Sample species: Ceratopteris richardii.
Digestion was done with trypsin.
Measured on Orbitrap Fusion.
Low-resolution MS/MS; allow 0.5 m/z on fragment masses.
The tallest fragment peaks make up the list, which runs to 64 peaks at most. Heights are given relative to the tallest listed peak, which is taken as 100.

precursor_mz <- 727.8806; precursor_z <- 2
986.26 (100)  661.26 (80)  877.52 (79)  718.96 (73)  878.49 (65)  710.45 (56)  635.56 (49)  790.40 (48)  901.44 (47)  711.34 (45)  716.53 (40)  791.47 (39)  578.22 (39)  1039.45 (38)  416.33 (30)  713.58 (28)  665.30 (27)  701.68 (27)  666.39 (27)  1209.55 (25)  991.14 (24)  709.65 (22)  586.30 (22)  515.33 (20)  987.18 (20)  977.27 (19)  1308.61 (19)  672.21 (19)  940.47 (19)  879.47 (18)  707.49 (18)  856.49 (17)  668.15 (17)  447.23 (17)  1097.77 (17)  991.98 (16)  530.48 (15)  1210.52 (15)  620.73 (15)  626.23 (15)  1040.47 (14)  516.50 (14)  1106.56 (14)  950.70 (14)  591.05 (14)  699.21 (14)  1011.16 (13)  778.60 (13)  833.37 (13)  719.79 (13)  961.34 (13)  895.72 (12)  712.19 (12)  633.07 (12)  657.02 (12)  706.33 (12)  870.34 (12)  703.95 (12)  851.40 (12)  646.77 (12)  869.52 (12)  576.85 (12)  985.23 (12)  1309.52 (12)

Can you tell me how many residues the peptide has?
The peptide is 14 residues long.

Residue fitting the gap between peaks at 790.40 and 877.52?
Subtraction gives 87.12, which matches the residue mass of serine (S) (87.03).

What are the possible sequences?
GEYDLSGFAVGIVK (99%)

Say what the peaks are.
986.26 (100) [?]  661.26 (80) [?]  877.52 (79) [y9]  718.96 (73) [precursor-18^2+]  878.49 (65) [?]  710.45 (56) [?]  635.56 (49) [?]  790.40 (48) [y8]  901.44 (47) [?]  711.34 (45) [?]  716.53 (40) [?]  791.47 (39) [?]  578.22 (39) [b5]  1039.45 (38) [b10]  416.33 (30) [y4]  713.58 (28) [?]  665.30 (27) [b6]  701.68 (27) [?]  666.39 (27) [?]  1209.55 (25) [b12]  991.14 (24) [?]  709.65 (22) [?]  586.30 (22) [y6]  515.33 (20) [y5]  987.18 (20) [?]  977.27 (19) [?]  1308.61 (19) [b13]  672.21 (19) [?]  940.47 (19) [b9]  879.47 (18) [?]  707.49 (18) [?]  856.49 (17) [?]  668.15 (17) [?]  447.23 (17) [b4-18]  1097.77 (17) [?]  991.98 (16) [?]  530.48 (15) [?]  1210.52 (15) [b12 iso1]  620.73 (15) [?]  626.23 (15) [?]  1040.47 (14) [b10 iso1]  516.50 (14) [?]  1106.56 (14) [?]  950.70 (14) [?]  591.05 (14) [?]  699.21 (14) [?]  1011.16 (13) [?]  778.60 (13) [?]  833.37 (13) [?]  719.79 (13) [?]  961.34 (13) [?]  895.72 (12) [?]  712.19 (12) [?]  633.07 (12) [?]  657.02 (12) [?]  706.33 (12) [?]  870.34 (12) [?]  703.95 (12) [?]  851.40 (12) [b8-18]  646.77 (12) [?]  869.52 (12) [?]  576.85 (12) [?]  985.23 (12) [?]  1309.52 (12) [b13 iso1]

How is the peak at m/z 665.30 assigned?
Identity of m/z 665.30: b6 - the first 6 residues (GEYDLS), charge 1+.